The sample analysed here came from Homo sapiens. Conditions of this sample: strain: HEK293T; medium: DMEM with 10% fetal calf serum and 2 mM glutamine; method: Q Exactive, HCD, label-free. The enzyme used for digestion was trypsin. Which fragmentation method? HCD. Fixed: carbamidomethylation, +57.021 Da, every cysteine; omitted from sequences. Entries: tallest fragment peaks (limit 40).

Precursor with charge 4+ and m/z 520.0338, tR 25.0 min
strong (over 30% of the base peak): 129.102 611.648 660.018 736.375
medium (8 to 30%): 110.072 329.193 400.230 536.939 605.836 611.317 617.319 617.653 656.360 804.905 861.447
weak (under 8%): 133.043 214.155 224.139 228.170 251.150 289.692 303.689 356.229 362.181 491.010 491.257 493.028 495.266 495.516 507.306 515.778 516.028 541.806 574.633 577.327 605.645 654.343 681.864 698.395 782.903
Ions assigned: 329.19 is y3 +GPR; 400.23 is y4 +A; 698.40 is y7 +GQL; 541.81 is y10²⁺ +LRD; 577.33 is y11²⁺ +A; 605.84 is y12²⁺ +G; 656.36 is y13²⁺ +T; 736.38 is y14²⁺ +C; 491.26 is y14³⁺; 804.91 is y15²⁺ +H; 536.94 is y15³⁺; 861.45 is y16²⁺ +L; 574.63 is y16³⁺; 617.32 is y17³⁺ +Q; 660.02 is y18³⁺ +K; 495.27 is y18⁴⁺; 228.17 is b2 +VK; 356.23 is b3 +Q; 303.69 is b5²⁺ +LH; 782.90 is b14²⁺; 515.78 is prec-NH3⁴⁺; 251.15 is internal LH; 507.31 is internal KQLH; 110.07 is imm. H; 133.04 is imm. C(cam); 495.52 is y18⁴⁺ iso1; 516.03 is prec-NH3⁴⁺ iso1; 617.65 is y17³⁺ iso1
Possible sequences:
* VKQLHCTGALRDGQLAGPR 99%
Modifications: only the fixed ones | Precursor mass error: +2.4 ppm | Share of listed intensity explained: 58% | Protein match: Prolyl hydroxylase EGLN3 (EGLN3, Q9H6Z9) | Species: Homo sapiens | Observed mass: 2076.106 Da